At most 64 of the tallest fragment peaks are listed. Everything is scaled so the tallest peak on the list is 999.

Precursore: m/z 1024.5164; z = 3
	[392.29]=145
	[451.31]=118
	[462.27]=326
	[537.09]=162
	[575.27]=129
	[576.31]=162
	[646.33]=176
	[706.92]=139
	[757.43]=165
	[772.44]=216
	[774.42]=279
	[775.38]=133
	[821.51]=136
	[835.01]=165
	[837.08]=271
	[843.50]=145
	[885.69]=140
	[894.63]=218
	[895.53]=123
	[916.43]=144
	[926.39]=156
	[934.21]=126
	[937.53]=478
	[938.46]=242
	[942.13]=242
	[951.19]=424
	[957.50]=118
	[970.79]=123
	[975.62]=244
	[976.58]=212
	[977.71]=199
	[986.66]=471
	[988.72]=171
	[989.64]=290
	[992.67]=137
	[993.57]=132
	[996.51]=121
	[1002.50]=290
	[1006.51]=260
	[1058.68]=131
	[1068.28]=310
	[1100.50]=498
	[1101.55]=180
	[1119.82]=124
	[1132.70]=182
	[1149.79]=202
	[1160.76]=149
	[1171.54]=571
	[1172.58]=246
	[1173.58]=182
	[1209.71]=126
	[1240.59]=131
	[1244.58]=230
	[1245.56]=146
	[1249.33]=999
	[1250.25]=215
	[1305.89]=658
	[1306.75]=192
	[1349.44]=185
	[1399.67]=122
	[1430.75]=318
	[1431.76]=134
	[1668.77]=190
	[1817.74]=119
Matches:
1. (+304.21)-SPSPVANTDASVNQDIAYYQALSAER (99%)
Mods: a TMTpro tag on the N-terminus | Calculated monoisotopic mass: 3070.5168 Da | Error: +3.4 ppm | Intensity explained: 64% | Bond coverage: 17 of 25 | Neutral mass: 3070.527 Da | Order not fixed by the main ion series: P2-S3, P4-V5, T8-A10, S11-V12, N13-Q14, A24-R26
Explained peaks: b1 = 392.29, y4 = 462.27, y5 = 575.27, b3 = 576.31, y6 = 646.33, y7-NH3 = 757.43, b5 = 772.44, y7 = 774.42, y7 13C = 775.38, y14++ = 821.51, b14++ = 837.08, b6 = 843.50, b15++ = 894.63, y8 = 937.53, y8 13C = 938.46, b16-H2O++ = 942.13, b16++ = 951.19, b7 = 957.50, b17++ = 986.66, b18++ = 1068.28, y9 = 1100.50, y9 13C = 1101.55, b19++ = 1149.79, y10 = 1171.54, y10 13C = 1172.58, b10 = 1244.58, b10 13C = 1245.56, b21++ = 1249.33, b22++ = 1305.89, b23++ = 1349.44, y12 = 1399.67, b12 = 1430.75, b12 13C = 1431.76

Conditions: In terms of species, the sample is from Homo sapiens. Sample details: material: retina (macular punch inferior to fovea); mixed in multiplex: post-mortem interval 12 h and 18 h, 7 donors; fraction: high pH fraction 20% acetonitrile. Digestion: trypsin. Spectra from Orbitrap Eclipse, fragmentation method CID. Fragment masses are of low resolution, good to about 0.5 m/z.